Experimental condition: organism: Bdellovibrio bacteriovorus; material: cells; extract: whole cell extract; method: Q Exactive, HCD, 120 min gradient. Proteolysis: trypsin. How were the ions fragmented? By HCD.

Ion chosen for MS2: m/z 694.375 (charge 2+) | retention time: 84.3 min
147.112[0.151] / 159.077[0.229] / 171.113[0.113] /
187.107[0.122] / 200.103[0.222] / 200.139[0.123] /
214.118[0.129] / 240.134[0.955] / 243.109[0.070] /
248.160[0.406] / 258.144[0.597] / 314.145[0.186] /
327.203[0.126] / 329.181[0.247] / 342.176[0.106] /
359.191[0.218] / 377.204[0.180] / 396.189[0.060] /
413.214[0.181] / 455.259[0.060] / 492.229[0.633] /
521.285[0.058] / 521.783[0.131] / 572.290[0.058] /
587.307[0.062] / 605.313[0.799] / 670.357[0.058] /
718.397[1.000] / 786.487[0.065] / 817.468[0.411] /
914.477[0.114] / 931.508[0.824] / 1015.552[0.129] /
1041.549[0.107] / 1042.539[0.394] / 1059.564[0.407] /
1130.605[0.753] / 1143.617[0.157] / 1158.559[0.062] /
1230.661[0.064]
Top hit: ASVAQNVILN(deam)ETK - high
Mods: deamidation on N10
Intensity explained: 92%
Cleavages seen: 11 of 12
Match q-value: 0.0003
From protein: Major outer membrane protein (Bd0427, Q6MQN4)
Taxon: Bdellovibrio bacteriovorus
Precursor neutral mass: 1386.735 Da
Annotated peaks: 147.112 is y1 | 159.077 is b2 | 171.113 is int. VA | 187.107 is int. SV | 200.103 is int. AQ | 214.118 is int. NV | 240.134 is b3-18 | 243.109 is int. QN | 248.160 is y2 | 258.144 is b3 | 314.145 is int. AQN | 327.203 is int. NVI | 329.181 is b4 | 342.176 is int. QNV | 359.191 is y3-18 | 377.204 is y3 | 413.214 is int. VAQN | 455.259 is int. QNVI | 492.229 is y4 | 521.285 is y9-18^2 | 587.307 is y5-18 | 605.313 is y5 | 670.357 is b7 | 718.397 is y6 | 817.468 is y7 | 914.477 is y8-17 | 931.508 is y8 | 1041.549 is y9-18 | 1042.539 is y9-17 | 1059.564 is y9 | 1130.605 is y10